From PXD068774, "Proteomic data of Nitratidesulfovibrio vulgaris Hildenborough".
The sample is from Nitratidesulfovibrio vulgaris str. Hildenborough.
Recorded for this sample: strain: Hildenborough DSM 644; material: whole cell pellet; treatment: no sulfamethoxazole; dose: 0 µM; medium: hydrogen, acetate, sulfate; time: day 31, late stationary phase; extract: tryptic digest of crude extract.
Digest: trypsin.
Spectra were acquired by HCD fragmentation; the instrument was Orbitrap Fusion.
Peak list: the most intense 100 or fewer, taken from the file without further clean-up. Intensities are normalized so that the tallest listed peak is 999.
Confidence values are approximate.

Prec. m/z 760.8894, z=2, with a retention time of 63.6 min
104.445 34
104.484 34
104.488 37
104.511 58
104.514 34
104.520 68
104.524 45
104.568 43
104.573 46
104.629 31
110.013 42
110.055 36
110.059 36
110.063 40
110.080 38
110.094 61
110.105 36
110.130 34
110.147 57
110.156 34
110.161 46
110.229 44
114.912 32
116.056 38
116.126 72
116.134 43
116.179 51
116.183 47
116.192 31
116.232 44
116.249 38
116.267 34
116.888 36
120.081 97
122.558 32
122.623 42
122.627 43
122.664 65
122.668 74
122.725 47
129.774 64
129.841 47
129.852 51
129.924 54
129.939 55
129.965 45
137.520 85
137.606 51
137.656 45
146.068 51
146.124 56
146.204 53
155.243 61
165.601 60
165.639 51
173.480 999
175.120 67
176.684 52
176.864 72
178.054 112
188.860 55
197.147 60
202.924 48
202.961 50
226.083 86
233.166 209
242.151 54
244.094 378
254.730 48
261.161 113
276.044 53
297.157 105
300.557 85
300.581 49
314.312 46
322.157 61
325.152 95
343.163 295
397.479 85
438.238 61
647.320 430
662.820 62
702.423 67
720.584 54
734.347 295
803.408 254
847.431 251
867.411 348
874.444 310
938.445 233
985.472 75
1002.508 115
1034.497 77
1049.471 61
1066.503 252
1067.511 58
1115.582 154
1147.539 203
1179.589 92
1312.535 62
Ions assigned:
m/z 175.120: y1
m/z 647.320: y6
m/z 734.347: y7
m/z 847.431: y8
m/z 1147.539: y11
m/z 261.161: b2
m/z 233.166: a2
m/z 120.081: imm. F
Putative peptide: LFINDALSSQDAAR
P(correct): 90%
Mods: none
Precursor error: +0.8 ppm
Share of listed intensity explained: 18%
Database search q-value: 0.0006
Protein: DNA repair protein RecN (recN, Q728Y9)
Measured neutral mass: 1519.764 Da
Apparently also in the isolation window: ENVIQAGYPLDM[+15.9949]R [z=2] - b2 244.094, y2 322.157, b3 343.163, y7 867.411, y8 938.445, y9 1066.503, y10 1179.589